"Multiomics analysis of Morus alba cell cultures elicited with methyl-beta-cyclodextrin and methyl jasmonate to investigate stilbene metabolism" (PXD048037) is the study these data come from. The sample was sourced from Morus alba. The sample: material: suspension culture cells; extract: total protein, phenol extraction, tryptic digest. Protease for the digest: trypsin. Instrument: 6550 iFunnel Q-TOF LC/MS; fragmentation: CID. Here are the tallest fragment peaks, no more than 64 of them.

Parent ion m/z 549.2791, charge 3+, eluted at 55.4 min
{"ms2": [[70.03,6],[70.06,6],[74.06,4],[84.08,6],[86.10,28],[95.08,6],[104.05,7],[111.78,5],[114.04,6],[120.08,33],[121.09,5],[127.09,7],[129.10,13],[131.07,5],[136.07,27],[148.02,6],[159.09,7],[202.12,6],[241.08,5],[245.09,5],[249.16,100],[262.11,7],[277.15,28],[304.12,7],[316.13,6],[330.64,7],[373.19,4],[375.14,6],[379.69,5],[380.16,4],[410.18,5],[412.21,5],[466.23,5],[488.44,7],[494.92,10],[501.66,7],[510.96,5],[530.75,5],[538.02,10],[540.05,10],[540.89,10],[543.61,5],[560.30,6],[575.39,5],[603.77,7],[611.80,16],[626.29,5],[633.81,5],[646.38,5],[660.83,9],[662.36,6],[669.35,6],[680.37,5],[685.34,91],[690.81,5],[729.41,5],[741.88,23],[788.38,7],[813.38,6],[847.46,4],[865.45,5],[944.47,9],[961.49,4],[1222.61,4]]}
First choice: YIFNFNSNEELKK - 0.99
Mods: none; Molecular formula: C76H112N18O23; Precursor error: +0.4 ppm; Matched intensity: 57%; Cleavages seen: 7 of 12; Observed mass: 1644.815 Da; Stretches of unproven order: N4-F5, S7-N8, E9-K12
Fragment annotation: {"y1++": 74.06, "imm. K-NH3": 84.08, "imm. L/I": 86.10, "imm. F": 120.08, "imm. Y": 136.07, "a2": 249.16, "b2": 277.15, "NSN internal": 316.13, "parent-NH3+++": 543.61, "y10++": 611.80, "y5": 646.38, "b5": 685.34, "y12++": 741.88, "y7": 847.46, "y8-NH3": 944.47, "y8": 961.49, "y10": 1222.61}